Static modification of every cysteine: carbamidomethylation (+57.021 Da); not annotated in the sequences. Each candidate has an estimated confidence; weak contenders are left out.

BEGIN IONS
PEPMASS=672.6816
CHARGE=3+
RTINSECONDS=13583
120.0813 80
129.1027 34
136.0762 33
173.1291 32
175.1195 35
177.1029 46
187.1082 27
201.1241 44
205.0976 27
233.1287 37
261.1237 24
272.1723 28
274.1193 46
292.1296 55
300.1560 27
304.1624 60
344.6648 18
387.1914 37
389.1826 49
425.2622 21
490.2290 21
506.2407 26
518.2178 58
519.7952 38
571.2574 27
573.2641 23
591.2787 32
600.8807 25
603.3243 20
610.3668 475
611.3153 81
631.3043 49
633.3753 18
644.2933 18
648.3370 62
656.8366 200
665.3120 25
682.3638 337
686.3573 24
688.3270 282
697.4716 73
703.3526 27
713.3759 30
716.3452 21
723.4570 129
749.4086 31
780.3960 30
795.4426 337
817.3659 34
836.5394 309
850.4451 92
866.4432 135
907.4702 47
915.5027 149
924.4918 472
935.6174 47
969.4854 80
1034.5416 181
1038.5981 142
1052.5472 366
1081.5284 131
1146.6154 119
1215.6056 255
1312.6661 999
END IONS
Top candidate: GFSLADIPYQEIAGEHLR
Estimated confidence: 99%
Other candidates: none
Molecular formula: C91H138N24O28
Calculated monoisotopic mass: 2015.0112 Da
Explained intensity: 56%
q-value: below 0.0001
Measured neutral mass: 2015.023 Da
Annotation:
ion	m/z
imm(F)	120.0813
imm(Y)	136.0762
SL-CO internal	173.1291
y1	175.1195
a2	177.1029
SL internal	201.1241
b2	205.0976
PY-CO internal	233.1287
PY internal	261.1237
b3-H2O	274.1193
b3	292.1296
LAD internal	300.1560
PYQ internal	389.1826
y3	425.2622
b6-H2O	573.2641
b6	591.2787
y11++	656.8366
y6	682.3638
b7-H2O	686.3573
y12++	713.3759
y7	795.4426
y8-NH3	907.4702
y8	924.4918
y9-H2O	1034.5416
y9	1052.5472
y10	1215.6056
y11	1312.6661

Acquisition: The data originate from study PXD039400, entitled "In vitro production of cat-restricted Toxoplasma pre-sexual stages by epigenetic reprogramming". Species in the dataset: Homo sapiens and Toxoplasma gondii RH. Sample details: strain: RH AP2XII-1 mAID / AP2XI-2 mAID; material: infected human foreskin fibroblast cells; genotype: AP2XII-1 and AP2XI-2 conditional double knockdown (auxin-inducible degron); treatment: indole-3-acetic acid (AP2 depletion); time: 48 h; medium: DMEM with 10% fetal bovine serum. Enzyme used for proteolysis: trypsin. Tandem mass spectra were obtained on Q Exactive HF.